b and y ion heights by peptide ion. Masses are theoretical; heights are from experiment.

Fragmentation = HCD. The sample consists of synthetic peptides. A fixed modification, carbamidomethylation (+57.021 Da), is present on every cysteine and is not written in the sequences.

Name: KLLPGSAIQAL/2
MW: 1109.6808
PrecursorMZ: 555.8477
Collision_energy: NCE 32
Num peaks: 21
132.102 49 y1
203.139 60 y2
242.186 5 b2
298.692 1 b6^2
331.198 10 y3
334.211 6 b7^2
355.270 66 b3
390.753 7 b8^2
444.282 2 y4
452.323 2 b4
454.782 7 b9^2
490.300 8 b10^2
509.345 2 b5
596.377 10 b6
659.372 1 y7
667.414 100 b7
756.425 42 y8
780.498 72 b8
869.509 2 y9
908.556 57 b9
979.594 19 b10

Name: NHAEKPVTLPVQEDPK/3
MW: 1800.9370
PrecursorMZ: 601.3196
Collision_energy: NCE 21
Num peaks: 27
147.113 1 y1
244.166 64 y2
252.109 12 b2
323.146 2 b3
388.706 6 b7^2
406.711 15 y7^2
439.230 4 b8^2
452.189 2 b4
463.253 2 y8^2
495.772 38 b9^2
544.298 2 b10^2
563.311 3 y10^2
580.284 2 b5
593.833 4 b11^2
611.838 2 y11^2
616.294 3 y5
657.862 3 b12^2
715.362 2 y6
722.383 1 b13^2
740.406 2 y13^2
775.925 17 y14^2
779.897 100 b14^2
812.415 40 y7
877.453 1 b8
925.499 3 y8
990.537 12 b9
1026.547 4 y9

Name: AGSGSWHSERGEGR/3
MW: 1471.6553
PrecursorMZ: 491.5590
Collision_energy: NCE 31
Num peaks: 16
129.066 21 b2
175.119 3 y1
216.098 5 b3
232.140 13 y2
287.656 4 y5^2
352.178 4 y6^2
395.694 29 y7^2
418.204 4 y4
464.223 52 y8^2
557.263 48 y9^2
574.306 2 y5
600.779 41 y10^2
629.290 85 y11^2
672.806 100 y12^2
683.290 3 b7
701.316 99 y13^2

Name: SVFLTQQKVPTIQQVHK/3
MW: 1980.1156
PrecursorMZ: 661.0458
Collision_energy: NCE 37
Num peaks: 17
147.113 11 y1
187.108 39 b2
284.172 23 y2
334.176 25 b3
383.240 11 y3
475.775 11 y8^2
639.357 6 y5
752.441 5 y6
767.939 5 y13^2
804.425 16 b7
853.489 12 y7
898.015 4 y15^2
932.520 21 b8
950.542 100 y8
1031.588 6 b9
1049.610 14 y9
1177.705 6 y10

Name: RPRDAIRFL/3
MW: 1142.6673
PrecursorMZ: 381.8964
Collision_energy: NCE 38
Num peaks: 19
127.584 1 b2^2
132.102 17 y1
205.635 18 b3^2
218.139 1 y3^2
254.161 51 b2
263.148 100 b4^2
279.170 14 y2
298.667 38 b5^2
355.209 39 b6^2
410.262 4 b3
433.259 3 b7^2
435.271 55 y3
445.764 5 y7^2
494.290 46 y8^2
548.355 27 y4
596.326 4 b5
619.393 36 y5
709.410 7 b6
734.420 19 y6

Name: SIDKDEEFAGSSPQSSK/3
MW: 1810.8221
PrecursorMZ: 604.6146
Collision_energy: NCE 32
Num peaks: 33
147.113 5 y1
201.123 15 b2
234.145 4 y2
273.648 11 y5^2
316.150 2 b3
317.164 4 y6^2
321.177 17 y3
360.680 1 y7^2
409.182 3 b7^2
424.709 1 y9^2
444.245 3 b4
449.235 4 y4
482.717 4 b8^2
498.243 1 y10^2
518.235 2 b9^2
546.288 68 y5
546.746 1 b10^2
559.272 7 b5
633.320 24 y6
688.315 9 b6
720.352 22 y7
748.847 1 y14^2
777.374 100 y8
806.360 7 y15^2
817.357 62 b7
833.366 1 b16^2
848.411 33 y9
964.426 22 b8
995.479 4 y10
1035.463 2 b9
1092.484 2 b10
1124.522 1 y11
1253.564 1 y12

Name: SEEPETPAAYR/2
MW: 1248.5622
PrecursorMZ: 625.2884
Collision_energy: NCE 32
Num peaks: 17
175.119 4 y1
217.082 59 b2
289.158 7 y5^2
338.182 4 y2
339.682 3 y6^2
346.124 11 b3
409.219 4 y3
443.177 1 b4
452.730 43 y8^2
480.257 3 y4
572.220 1 b5
577.309 69 y5
673.268 1 b6
678.357 30 y6
807.400 14 y7
904.452 100 y8
1033.495 11 y9

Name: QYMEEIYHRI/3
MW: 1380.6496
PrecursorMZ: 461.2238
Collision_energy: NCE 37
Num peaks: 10
132.102 6 y1
213.135 10 y3^2
288.203 21 y2
294.666 11 y4^2
351.208 2 y5^2
425.262 60 y3
588.325 100 y4
701.409 31 y5
830.452 21 y6
959.495 14 y7

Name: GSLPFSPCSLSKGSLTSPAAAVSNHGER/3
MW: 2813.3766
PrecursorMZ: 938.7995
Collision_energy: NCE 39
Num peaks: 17
145.061 11 b2
175.119 60 y1
258.145 19 b3
304.162 11 y2
361.183 22 y3
498.242 24 y4
612.285 20 y5
699.317 73 y6
798.385 55 y7
869.422 40 y8
940.460 42 y9
1011.497 24 y10
1108.549 100 y11
1195.581 30 y12
1296.629 37 y13
1496.745 13 y15
1553.767 20 y16

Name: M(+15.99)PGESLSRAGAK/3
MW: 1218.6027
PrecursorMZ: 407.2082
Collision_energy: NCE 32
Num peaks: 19
147.113 100 y1
218.150 13 y2
245.095 13 b2
275.171 10 y3
295.174 24 y6^2
346.208 19 y4
351.716 74 y7^2
395.233 65 y8^2
459.754 16 y9^2
488.265 80 y10^2
501.737 4 b10^2
502.310 9 y5
518.192 3 b5
536.791 78 y11^2
589.342 77 y6
702.426 26 y7
789.458 70 y8
918.500 14 y9
975.522 46 y10

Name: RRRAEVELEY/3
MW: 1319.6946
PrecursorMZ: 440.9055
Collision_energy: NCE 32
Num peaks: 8
157.108 1 b2^2
182.081 52 y1
270.677 2 b4^2
335.199 9 b5^2
384.733 6 b6^2
449.254 100 b7^2
505.796 22 b8^2
570.318 32 b9^2

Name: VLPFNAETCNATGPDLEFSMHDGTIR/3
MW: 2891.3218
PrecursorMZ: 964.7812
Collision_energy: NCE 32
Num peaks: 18
175.119 50 y1
213.160 31 b2
446.272 100 y4
457.281 37 b4
532.253 23 y9^2
561.299 44 y5
698.358 47 y6
759.356 20 y13^2
787.867 43 y14^2
829.398 48 y7
838.391 21 y15^2
1010.946 23 y18^2
1063.499 79 y9
1192.542 47 y10
1340.592 23 y24^2
1517.705 32 y13
1574.727 54 y14
1675.774 21 y15

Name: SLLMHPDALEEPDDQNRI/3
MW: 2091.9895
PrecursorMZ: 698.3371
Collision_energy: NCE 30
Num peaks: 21
132.102 3 y1
201.123 13 b2
288.203 3 y2
314.207 3 b3
402.246 7 y3
429.209 92 y7^2
433.215 2 b8^2
489.758 2 b9^2
530.305 14 y4
582.307 18 b5
645.331 22 y5
760.358 21 y6
794.387 6 b7
857.411 100 y7
865.424 24 b8
946.944 5 y16^2
978.508 26 b9
986.454 14 y8
1107.550 30 b10
1115.496 6 y9
1236.593 23 b11

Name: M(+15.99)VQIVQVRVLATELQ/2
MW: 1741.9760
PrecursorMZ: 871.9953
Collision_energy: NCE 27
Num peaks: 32
147.076 100 y1
247.111 36 b2
260.160 89 y2
375.170 86 b3
389.203 17 y3
488.254 62 b4
490.251 18 y4
535.313 21 b9^2
561.288 23 y5
587.322 32 b5
591.855 27 b10^2
627.374 33 b11^2
628.372 4 y11^2
674.372 6 y6
677.897 22 b12^2
715.381 11 b6
742.419 21 b13^2
798.961 14 b14^2
814.449 17 b7
929.541 35 y8
970.550 10 b8
1028.610 24 y9
1069.619 17 b9
1156.668 55 y10
1182.703 66 b10
1253.740 54 b11
1255.737 76 y11
1354.787 35 b12
1368.821 38 y12
1483.830 62 b13
1496.880 33 y13
1596.914 31 b14